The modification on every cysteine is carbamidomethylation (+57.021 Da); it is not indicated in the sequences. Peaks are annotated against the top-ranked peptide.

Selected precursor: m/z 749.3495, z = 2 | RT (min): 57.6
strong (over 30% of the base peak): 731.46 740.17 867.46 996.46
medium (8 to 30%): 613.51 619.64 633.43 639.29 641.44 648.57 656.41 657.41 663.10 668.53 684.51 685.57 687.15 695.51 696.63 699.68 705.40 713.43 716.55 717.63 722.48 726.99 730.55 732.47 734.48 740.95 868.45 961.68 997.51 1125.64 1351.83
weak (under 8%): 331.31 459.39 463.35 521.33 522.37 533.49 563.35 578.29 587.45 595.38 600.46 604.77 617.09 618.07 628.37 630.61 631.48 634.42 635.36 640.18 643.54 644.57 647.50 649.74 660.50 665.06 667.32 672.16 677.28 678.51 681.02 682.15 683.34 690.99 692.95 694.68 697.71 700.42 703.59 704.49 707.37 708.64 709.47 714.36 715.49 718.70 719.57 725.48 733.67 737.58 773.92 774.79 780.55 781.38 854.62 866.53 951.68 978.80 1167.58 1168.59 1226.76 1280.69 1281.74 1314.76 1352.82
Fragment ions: -
ID: no reliable match
Measured neutral mass: 1496.684 Da

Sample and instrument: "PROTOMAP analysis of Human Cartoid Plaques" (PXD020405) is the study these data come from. The sample under study is from Homo sapiens. Sample conditions: material: carotid atherosclerotic plaque tissue; clinical group: carotid atherosclerosis; method: SDS-PAGE in-gel tryptic digest, label-free LC-MS/MS; fraction: gel band 4. The protease used was trypsin. The fragmentation method was CID. Fragment masses are of low resolution, good to about 0.5 m/z.